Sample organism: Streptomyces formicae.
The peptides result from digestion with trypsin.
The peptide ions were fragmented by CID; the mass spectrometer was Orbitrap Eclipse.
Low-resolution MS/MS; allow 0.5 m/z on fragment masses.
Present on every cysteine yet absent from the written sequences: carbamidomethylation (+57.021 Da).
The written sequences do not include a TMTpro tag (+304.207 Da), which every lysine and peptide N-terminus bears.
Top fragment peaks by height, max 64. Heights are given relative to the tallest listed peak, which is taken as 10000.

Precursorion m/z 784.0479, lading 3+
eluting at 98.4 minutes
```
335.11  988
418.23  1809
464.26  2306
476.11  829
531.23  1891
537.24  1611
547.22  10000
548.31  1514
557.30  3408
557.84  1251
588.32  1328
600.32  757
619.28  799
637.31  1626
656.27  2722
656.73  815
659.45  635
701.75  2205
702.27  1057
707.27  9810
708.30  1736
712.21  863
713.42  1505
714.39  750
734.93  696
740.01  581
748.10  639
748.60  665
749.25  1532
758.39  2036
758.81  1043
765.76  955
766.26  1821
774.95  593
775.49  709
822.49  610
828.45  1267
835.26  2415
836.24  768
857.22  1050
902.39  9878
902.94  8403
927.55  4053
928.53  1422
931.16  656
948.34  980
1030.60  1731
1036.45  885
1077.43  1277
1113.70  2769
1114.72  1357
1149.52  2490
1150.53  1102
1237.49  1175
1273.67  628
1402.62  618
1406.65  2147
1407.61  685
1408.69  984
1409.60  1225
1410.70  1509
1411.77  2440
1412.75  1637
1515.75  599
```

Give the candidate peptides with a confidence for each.
PVVIDVWCELQCPDCR 0.99

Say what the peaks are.
335.11 = y2; 547.22 = y4; 707.27 = y5; 835.26 = y6; 418.23 = y6^2; 948.34 = y7; 1077.43 = y8; 1237.49 = y9; 619.28 = y9^2; 712.21 = y10^2; 600.32 = b3; 713.42 = b4; 828.45 = b5; 927.55 = b6; 464.26 = b6^2; 1113.70 = b7; 557.30 = b7^2; 1273.67 = b8; 637.31 = b8^2; 1402.62 = b9; 701.75 = b9^2; 1515.75 = b10; 758.39 = b10^2; 822.49 = b11^2; 902.39 = b12^2; 548.31 = y4+i; 708.30 = y5+i; 714.39 = b4+i; 836.24 = y6+i; 928.53 = b6+i; 1114.72 = b7+i

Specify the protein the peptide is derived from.
Protein-disulfide isomerase (KY5_1329, A0A291Q4B7), residues 9 to 24.

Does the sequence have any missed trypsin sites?
It has none.

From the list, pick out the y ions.
y2, y4, y5, y6, y7, y8, y9 and y10.